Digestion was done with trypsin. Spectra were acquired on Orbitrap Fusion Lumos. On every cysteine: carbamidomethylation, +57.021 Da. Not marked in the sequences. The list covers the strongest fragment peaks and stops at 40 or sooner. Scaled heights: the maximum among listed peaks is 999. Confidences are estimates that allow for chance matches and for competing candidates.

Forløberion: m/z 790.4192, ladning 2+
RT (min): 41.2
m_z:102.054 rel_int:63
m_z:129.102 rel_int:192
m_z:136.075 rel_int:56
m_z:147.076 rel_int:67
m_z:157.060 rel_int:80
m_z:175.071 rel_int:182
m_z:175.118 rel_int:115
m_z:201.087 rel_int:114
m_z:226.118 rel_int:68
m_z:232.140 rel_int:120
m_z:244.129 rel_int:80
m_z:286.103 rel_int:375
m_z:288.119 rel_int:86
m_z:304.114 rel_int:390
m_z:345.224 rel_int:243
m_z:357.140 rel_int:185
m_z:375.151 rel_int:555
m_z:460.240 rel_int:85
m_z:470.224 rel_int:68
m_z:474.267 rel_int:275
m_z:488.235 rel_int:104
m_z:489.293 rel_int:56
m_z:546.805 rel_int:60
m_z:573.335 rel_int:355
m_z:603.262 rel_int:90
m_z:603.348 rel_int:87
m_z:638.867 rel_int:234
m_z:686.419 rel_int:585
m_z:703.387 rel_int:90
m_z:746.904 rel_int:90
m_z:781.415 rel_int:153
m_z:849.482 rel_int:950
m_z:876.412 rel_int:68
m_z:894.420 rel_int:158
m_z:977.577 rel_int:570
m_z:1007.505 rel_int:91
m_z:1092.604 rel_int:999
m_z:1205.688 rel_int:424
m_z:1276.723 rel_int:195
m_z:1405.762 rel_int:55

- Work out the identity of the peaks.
  imm. E (102.054); imm. Y (136.075); a2 (147.076); b2-H2O (157.060); b2 (175.071); y1 (175.118); int. EA (201.087); y2 (232.140); int. DK (244.129); b3-H2O (286.103); int. SEA (288.119); b3 (304.114); y3 (345.224); b4-H2O (357.140); b4 (375.151); a5 (460.240); b5-H2O (470.224); y4 (474.267); b5 (488.235); y8^2 (489.293); y9^2 (546.805); y5 (573.335); b6 (603.262); y10^2 (603.348); y11^2 (638.867); y6 (686.419); y12^2 (703.387); y13^2 (746.904); p-H2O^2 (781.415); y7 (849.482); b8-H2O (876.412); b8 (894.420); y8 (977.577); b9 (1007.505); y9 (1092.604); y10 (1205.688); y11 (1276.723); y12 (1405.762)

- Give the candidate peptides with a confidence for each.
  SSEALDKYLVEIGR (99%)

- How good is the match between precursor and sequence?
  Since the calculated m/z is 790.4199, the error works out to -0.9 ppm.

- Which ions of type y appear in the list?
  y1, y2, y3, y4, y5, y6, y7, y8, y9, y10, y11, y12 and y13.

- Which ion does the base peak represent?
  m/z 1092.604 corresponds to y9, i.e. the last 9 residues (DKYLVEIGR), charge 1+.

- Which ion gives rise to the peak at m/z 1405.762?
  That's y12 at m/z 1405.762, in other words the last 12 residues (EALDKYLVEIGR), charge 1+.